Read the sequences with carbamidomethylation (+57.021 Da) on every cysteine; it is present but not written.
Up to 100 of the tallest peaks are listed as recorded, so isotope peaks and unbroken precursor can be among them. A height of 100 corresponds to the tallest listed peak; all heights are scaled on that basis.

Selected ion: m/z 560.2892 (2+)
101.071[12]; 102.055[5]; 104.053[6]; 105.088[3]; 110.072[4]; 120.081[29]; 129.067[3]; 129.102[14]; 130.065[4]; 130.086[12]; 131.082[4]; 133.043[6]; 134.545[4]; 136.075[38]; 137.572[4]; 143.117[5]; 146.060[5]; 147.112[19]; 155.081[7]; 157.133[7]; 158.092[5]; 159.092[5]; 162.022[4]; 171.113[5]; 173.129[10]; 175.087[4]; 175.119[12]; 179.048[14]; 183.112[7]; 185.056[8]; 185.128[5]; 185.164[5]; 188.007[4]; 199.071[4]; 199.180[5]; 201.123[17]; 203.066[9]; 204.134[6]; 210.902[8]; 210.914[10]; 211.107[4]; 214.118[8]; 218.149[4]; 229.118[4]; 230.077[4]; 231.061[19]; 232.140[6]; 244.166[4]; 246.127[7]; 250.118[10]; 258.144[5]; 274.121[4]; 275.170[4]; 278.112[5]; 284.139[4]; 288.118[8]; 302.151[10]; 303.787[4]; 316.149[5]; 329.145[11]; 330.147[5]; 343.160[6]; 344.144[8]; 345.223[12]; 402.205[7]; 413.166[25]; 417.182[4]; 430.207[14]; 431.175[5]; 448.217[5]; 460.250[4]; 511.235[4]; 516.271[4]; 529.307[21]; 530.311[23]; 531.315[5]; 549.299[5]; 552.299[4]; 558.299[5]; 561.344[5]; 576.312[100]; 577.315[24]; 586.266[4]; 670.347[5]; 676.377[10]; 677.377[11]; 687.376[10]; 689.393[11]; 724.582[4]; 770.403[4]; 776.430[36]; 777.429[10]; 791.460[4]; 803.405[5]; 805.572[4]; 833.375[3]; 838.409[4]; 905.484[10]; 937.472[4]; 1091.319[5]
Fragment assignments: 101.07 Q immonium; 120.08 F immonium; 129.10 y(1)-H2O; 130.09 y(1)-NH3; 147.11 y(1); 203.07 a(2); 231.06 b(2); 258.14 y(2)-NH3; 275.17 y(2); 302.15 int(PGF); 316.15 a(3); 344.14 b(3); 413.17 b(4)-H2O; 430.21 int(PGFQ); 431.18 b(4); 576.31 y(5); 577.32 y(5) isotope; 689.39 y(6); 776.43 y(7); 777.43 y(7) isotope
Interpretation: DDISLPGFQK, probability 99%
Elemental formula: C50H78N12O17 | Monoisotopic mass: 1118.5608 Da | Mass error: +2.7 ppm | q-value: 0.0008 | Observed mass: 1118.564 Da

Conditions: This one is from Actinia fragacea. Sample details: material: nematocysts; extract: SDT buffer protein extract, trypsin digest. The protease here was trypsin. These spectra were measured on Q Exactive HF.